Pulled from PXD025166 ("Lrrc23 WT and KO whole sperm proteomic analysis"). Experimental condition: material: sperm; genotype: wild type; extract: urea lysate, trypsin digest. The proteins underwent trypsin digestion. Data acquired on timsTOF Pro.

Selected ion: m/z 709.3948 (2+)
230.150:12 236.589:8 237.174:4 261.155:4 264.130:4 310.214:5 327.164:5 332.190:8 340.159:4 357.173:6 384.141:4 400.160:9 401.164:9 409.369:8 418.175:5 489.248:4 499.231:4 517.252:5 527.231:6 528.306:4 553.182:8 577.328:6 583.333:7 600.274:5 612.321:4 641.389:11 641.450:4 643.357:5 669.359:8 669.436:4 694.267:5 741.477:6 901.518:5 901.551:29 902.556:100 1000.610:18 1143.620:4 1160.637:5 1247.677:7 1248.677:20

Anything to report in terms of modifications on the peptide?
Yes, the peptide carries carbamidomethylation on the N-terminus and carbamidomethylation on C3.

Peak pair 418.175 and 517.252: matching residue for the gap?
gap=99.077; residue=valine (V); residue mass=99.068

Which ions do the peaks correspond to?
901.551 y8, 1000.610 y9, 230.150 a2, 400.160 b3-H2O, 332.190 y3, 1247.677 y11, 310.214 PVL internal, 517.252 b4, 1160.637 y10, 418.175 b3, 489.248 a4, 499.231 b4-H2O, 261.155 y2, 1143.620 y10-NH3

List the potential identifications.
(+57.02)-LSC(+57.02)VPVLIFANK
Chance of being right: 85%
Not ruled out: none of these - 15%

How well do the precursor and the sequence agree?
Compared with the calculated m/z (709.3972), the error amounts to -3.4 ppm.